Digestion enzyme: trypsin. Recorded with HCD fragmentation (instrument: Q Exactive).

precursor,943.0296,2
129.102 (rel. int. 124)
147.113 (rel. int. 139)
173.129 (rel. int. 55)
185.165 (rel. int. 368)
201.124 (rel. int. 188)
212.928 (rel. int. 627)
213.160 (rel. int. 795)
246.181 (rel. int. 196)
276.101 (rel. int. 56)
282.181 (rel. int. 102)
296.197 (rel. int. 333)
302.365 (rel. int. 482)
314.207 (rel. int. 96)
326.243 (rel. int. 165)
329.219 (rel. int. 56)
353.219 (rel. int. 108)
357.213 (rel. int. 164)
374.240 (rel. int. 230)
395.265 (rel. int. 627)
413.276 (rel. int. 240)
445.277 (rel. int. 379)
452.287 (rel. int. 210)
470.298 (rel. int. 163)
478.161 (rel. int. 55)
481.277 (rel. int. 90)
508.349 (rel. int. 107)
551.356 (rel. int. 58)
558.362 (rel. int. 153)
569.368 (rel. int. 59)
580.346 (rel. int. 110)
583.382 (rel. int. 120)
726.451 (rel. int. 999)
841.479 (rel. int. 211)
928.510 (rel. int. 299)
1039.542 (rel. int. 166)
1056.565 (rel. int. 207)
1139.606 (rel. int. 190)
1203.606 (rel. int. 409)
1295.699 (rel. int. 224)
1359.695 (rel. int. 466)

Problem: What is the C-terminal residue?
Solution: Lysine (K)

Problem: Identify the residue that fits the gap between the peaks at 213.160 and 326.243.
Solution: Difference 113.083, in line with leucine or isoleucine (L/I) (residue mass 113.084).

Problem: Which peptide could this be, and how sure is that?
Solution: LVISLGVM[Oxidation]QSDPALAQVK
Posterior probability: 99%

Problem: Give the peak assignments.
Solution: {"147.113": "y1 +K", "246.181": "y2 +V", "374.240": "y3 +Q", "445.277": "y4 +A", "558.362": "y5 +L", "726.451": "y7 +PA", "841.479": "y8 +D", "928.510": "y9 +S", "1056.565": "y10 +Q", "1203.606": "y11 +M[Oxidation]", "1359.695": "y13 +GV", "213.160": "b2 +LV", "326.243": "b3 +I", "413.276": "b4 +S", "583.382": "b6 +LG", "129.102": "y1-H2O", "357.213": "y3-NH3", "1039.542": "y10-NH3", "1139.606": "y11-CH4SO", "1295.699": "y13-CH4SO", "395.265": "b4-H2O", "508.349": "b5-H2O", "185.165": "a2", "173.129": "internal-IS-CO", "201.124": "internal-IS", "276.101": "internal-M[Oxidation]Q", "282.181": "internal-PAL", "296.197": "internal-ISL-H2O", "314.207": "internal-ISL", "353.219": "internal-PALA", "478.161": "internal-M[Oxidation]QSD", "481.277": "internal-PALAQ", "580.346": "internal-PALAQV"}

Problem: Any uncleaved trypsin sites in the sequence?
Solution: There are none.

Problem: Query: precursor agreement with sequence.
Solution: Calculation gives m/z 943.0268, hence an error of +3.0 ppm.

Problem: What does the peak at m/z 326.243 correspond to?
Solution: m/z 326.243 corresponds to b3, i.e. the first 3 residues (LVI), charge 1+.